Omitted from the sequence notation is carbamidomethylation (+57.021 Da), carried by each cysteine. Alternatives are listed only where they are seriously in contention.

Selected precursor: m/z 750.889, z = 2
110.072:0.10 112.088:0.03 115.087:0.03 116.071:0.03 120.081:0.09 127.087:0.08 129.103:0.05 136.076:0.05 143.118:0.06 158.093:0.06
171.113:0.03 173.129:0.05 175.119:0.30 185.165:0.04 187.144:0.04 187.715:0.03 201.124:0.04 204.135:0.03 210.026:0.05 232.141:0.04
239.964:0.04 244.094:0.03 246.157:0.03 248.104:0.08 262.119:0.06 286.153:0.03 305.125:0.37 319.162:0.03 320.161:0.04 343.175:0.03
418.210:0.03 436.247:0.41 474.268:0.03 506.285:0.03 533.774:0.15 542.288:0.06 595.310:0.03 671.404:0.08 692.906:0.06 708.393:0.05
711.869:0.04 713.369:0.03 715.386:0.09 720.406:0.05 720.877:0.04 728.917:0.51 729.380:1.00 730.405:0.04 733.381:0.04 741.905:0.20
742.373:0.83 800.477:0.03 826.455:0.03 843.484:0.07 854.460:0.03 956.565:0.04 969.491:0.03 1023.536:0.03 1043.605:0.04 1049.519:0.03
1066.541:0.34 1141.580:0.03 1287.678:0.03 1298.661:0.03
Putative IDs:
#1 [+43.0058]-GFGLPDRGGIQNAR: high, 90%
Modifications: carbamylation on the N-terminus
Formula: C63H101N23O20
Calculated mass: 1499.7593 Da
Explained intensity: 47%
Bonds covered: 8 of 13
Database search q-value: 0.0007
Taxon: Candidatus Nitrospira
Neutral mass: 1499.763 Da
Stretches of unproven order: G1-F2, P5-D6, G8-Q11
Ions assigned: 742.373 = p-17^2+, 436.247 = y8^2+, 305.125 = b3, 1066.541 = y10-17, 175.119 = y1, 533.774 = y10-17^2+, 715.386 = y7, 120.081 = immonium F, 248.104 = b2, 542.288 = y10^2+, 158.093 = y1-17, 143.118 = GL-28 internal, 969.491 = y9-17, 854.460 = y8-17, 112.088 = immonium R-17, 246.157 = y2, 343.175 = y3-17, 1141.580 = b11, 171.113 = GL internal, 418.210 = b4

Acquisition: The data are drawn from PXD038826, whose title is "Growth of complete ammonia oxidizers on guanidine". The sample comes from Candidatus Nitrospira inopinata. Proteins were proteolysed with trypsin. Acquired on Q Exactive HF with HCD.